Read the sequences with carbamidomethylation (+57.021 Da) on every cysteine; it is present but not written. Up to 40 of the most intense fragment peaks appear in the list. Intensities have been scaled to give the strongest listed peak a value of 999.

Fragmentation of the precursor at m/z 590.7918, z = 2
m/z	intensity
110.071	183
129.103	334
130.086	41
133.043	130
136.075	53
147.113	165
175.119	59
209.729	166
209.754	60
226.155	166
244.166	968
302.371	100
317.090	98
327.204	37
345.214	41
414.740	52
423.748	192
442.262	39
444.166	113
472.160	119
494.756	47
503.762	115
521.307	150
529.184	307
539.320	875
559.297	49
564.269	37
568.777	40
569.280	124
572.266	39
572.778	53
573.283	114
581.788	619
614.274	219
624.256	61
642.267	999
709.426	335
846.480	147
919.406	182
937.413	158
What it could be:
- SSCHGLPPTPK (0.99)
Formula: C50H81N15O16S; Calculated mass: 1179.5706 Da; Precursor error: -1.4 ppm; Matched intensity: 88%; From protein: Mitogen-activated protein kinase kinase kinase kinase 2 (MAP4K2, Q12851); Residues: 457-467; Species: Homo sapiens; Neutral mass: 1179.569 Da; Order not fixed by the main ion series: none
Peak labels:
- 110.071: Imm-H
- 129.103: y1-H2O
- 130.086: y1-NH3
- 133.043: Imm-C(cam)
- 147.113: y1
- 226.155: y2-H2O
- 244.166: y2
- 317.090: b3-H2O
- 327.204: y3-H2O
- 345.214: y3
- 414.740: y8-H2O²⁺
- 423.748: y8²⁺
- 442.262: y4
- 444.166: a4
- 472.160: b4
- 494.756: y9-H2O²⁺
- 503.762: y9²⁺
- 521.307: y5-H2O
- 529.184: b5
- 539.320: y5
- 581.788: parent-H2O²⁺
- 614.274: a6
- 624.256: b6-H2O
- 642.267: b6
- 709.426: y7
- 846.480: y8
- 919.406: b9-H2O
- 937.413: b9

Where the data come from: organism=Homo sapiens. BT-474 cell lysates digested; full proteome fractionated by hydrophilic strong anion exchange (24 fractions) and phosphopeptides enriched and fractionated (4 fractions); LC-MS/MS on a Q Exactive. Recorded for this sample: material: cultured breast cancer cells. Digest: trypsin. Peptides were fragmented with HCD.